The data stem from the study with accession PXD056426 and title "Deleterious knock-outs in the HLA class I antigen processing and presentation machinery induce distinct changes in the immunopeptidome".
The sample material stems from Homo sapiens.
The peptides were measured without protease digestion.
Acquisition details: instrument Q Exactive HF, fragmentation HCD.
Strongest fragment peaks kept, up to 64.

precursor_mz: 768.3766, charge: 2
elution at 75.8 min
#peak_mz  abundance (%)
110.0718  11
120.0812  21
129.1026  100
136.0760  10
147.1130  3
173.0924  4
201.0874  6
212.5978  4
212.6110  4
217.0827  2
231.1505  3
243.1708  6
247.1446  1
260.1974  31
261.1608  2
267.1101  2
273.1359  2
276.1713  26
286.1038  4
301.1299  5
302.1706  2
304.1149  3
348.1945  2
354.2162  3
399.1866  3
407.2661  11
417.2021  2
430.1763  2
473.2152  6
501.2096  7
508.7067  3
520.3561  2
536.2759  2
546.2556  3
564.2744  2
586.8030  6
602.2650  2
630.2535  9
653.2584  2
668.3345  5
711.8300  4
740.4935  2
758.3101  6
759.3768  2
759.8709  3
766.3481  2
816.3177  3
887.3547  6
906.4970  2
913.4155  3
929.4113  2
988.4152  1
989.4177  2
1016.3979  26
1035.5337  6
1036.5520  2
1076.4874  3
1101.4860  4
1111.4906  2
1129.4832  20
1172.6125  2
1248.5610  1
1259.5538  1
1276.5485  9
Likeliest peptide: AEYHEQEEIFKL
Confidence in the match: secure
Other contenders: none found
Modifications: none
Formula: C70H102N16O23
Monoisotopic mass: 1534.7304 Da
Bonds covered: 9 of 11
Precursor neutral mass: 1534.739 Da
Assignments:
* 260.1974 = y2
* 276.1713 = int FK
* 1016.3979 = b8
* 120.0812 = immonium F
* 1129.4832 = b9
* 110.0718 = immonium H
* 407.2661 = y3
* 136.0760 = immonium Y
* 1276.5485 = b10
* 630.2535 = b5
* 501.2096 = b4
* 887.3547 = b7
* 586.8030 = y9^2+
* 758.3101 = b6
* 201.0874 = b2
* 473.2152 = a4
* 243.1708 = y2-17
* 1035.5337 = y8
* 668.3345 = y10^2+
* 301.1299 = int YH
* 173.0924 = a2
* 1101.4860 = a9
* 508.7067 = b8^2+
* 273.1359 = int YH-28
* 520.3561 = y4
* 430.1763 = int EYH
* 261.1608 = int IF
* 267.1101 = int HE
* 906.4970 = y7
* 1248.5610 = a10